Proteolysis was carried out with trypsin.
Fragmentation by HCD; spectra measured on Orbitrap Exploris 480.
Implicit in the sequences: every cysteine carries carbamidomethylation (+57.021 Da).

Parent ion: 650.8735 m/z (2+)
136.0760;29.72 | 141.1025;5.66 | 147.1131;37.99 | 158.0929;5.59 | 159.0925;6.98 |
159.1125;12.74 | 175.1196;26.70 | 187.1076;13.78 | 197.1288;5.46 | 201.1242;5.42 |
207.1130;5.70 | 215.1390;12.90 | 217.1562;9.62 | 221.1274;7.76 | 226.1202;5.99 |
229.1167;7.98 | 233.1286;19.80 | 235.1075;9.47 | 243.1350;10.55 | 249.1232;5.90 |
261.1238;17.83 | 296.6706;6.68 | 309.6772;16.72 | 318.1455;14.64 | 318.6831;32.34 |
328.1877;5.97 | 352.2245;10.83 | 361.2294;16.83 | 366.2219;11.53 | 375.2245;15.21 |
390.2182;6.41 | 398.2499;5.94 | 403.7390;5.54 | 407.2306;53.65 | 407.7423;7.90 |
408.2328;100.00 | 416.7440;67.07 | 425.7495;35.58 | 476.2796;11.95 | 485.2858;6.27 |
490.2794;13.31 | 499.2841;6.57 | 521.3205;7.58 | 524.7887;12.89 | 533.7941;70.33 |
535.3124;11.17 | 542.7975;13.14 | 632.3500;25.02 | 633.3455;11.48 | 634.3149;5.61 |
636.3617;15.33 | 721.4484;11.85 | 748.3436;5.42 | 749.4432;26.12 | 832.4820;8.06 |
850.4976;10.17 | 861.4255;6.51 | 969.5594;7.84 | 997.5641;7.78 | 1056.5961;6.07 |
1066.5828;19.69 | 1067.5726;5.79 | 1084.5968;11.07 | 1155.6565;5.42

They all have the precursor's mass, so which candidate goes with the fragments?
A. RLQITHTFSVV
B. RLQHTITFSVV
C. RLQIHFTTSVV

Best fit: B
Ion matches (b and y): 10 for A, 13 for B and 6 for C.

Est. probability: 99%
Explained peaks: internal SV-CO = 159.1125; internal SV = 187.1076; internal TI-H2O = 197.1288; internal FS-CO = 207.1130; internal TI = 215.1390; y2 = 217.1562; internal TF-CO = 221.1274; internal FS = 235.1075; internal TF = 249.1232; b5-H2O²⁺ = 309.6772; b5²⁺ = 318.6831; b6-H2O²⁺ = 366.2219; b6²⁺ = 375.2245; b3 = 398.2499; b7-H2O²⁺ = 416.7440; b7²⁺ = 425.7495; b8-H2O²⁺ = 490.2794; b8²⁺ = 499.2841; b9-H2O²⁺ = 533.7941; b4 = 535.3124; b9²⁺ = 542.7975; b5 = 636.3617; a6 = 721.4484; b6 = 749.4432; b7-H2O = 832.4820; b7 = 850.4976; a8 = 969.5594; b8 = 997.5641; a9 = 1056.5961; b9-H2O = 1066.5828; b9-NH3 = 1067.5726; b9 = 1084.5968